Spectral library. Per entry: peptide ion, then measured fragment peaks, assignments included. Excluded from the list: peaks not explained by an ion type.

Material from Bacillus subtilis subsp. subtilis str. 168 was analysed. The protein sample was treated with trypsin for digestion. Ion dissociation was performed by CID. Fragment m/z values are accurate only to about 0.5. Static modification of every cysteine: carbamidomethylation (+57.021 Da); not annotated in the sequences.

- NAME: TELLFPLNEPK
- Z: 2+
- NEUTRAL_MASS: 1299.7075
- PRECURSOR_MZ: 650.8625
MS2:
> m/z=231.10 relInt=160 ion=b2
> m/z=344.11 relInt=277 ion=b3
> m/z=429.28 relInt=102 ion=a4
> m/z=457.25 relInt=204 ion=b4
> m/z=535.96 relInt=259 ion=y9++
> m/z=576.28 relInt=61 ion=a5
> m/z=604.43 relInt=250 ion=b5
> m/z=605.30 relInt=93 ion=b5 isotope
> m/z=642.10 relInt=1000 ion=precursor-H2O++
> m/z=697.41 relInt=902 ion=y6
> m/z=698.40 relInt=219 ion=y6 isotope
> m/z=844.47 relInt=922 ion=y7
> m/z=845.50 relInt=349 ion=y7 isotope
> m/z=957.52 relInt=287 ion=y8
> m/z=958.66 relInt=129 ion=y8 isotope
> m/z=1057.55 relInt=95 ion=b9
> m/z=1070.68 relInt=153 ion=y9
> m/z=1071.67 relInt=105 ion=y9 isotope
> m/z=1136.58 relInt=70 ion=b10-H2O
Probability correct: 0.99

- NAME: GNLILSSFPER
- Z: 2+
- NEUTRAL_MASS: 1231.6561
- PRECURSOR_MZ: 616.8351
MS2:
> m/z=285.07 relInt=214 ion=b3
> m/z=370.25 relInt=62 ion=a4
> m/z=381.26 relInt=50 ion=b4-NH3
> m/z=398.22 relInt=264 ion=b4
> m/z=401.21 relInt=479 ion=y3
> m/z=483.36 relInt=71 ion=a5
> m/z=511.27 relInt=285 ion=b5
> m/z=548.35 relInt=364 ion=y4
> m/z=607.83 relInt=346 ion=precursor-H2O++
> m/z=635.32 relInt=347 ion=y5
> m/z=667.36 relInt=60 ion=b7-H2O
> m/z=668.32 relInt=81 ion=b7-NH3
> m/z=685.44 relInt=122 ion=b7
> m/z=722.33 relInt=797 ion=y6
> m/z=814.52 relInt=79 ion=b8-H2O
> m/z=832.48 relInt=135 ion=b8
> m/z=835.44 relInt=1000 ion=y7
> m/z=948.56 relInt=218 ion=y8
Probability correct: 0.99

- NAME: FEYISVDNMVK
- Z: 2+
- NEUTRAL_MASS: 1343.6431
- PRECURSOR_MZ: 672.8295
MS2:
> m/z=249.13 relInt=114 ion=a2
> m/z=277.05 relInt=253 ion=b2
> m/z=377.35 relInt=19 ion=y3
> m/z=440.24 relInt=354 ion=b3
> m/z=491.36 relInt=42 ion=y4
> m/z=525.33 relInt=163 ion=a4
> m/z=534.81 relInt=62 ion=y9++
> m/z=553.23 relInt=210 ion=b4
> m/z=606.34 relInt=205 ion=y5
> m/z=622.36 relInt=17 ion=b5-H2O
> m/z=640.38 relInt=32 ion=b5
> m/z=663.85 relInt=63 ion=precursor-H2O++
> m/z=705.42 relInt=157 ion=y6
> m/z=721.52 relInt=38 ion=b6-H2O
> m/z=739.35 relInt=48 ion=b6
> m/z=792.43 relInt=1000 ion=y7
> m/z=793.44 relInt=33 ion=y7 isotope
> m/z=854.44 relInt=35 ion=b7
> m/z=905.50 relInt=325 ion=y8
> m/z=906.54 relInt=17 ion=y8 isotope
> m/z=968.61 relInt=17 ion=b8
> m/z=1068.56 relInt=662 ion=y9
> m/z=1069.46 relInt=33 ion=y9 isotope
> m/z=1198.78 relInt=31 ion=b10
Probability correct: 0.99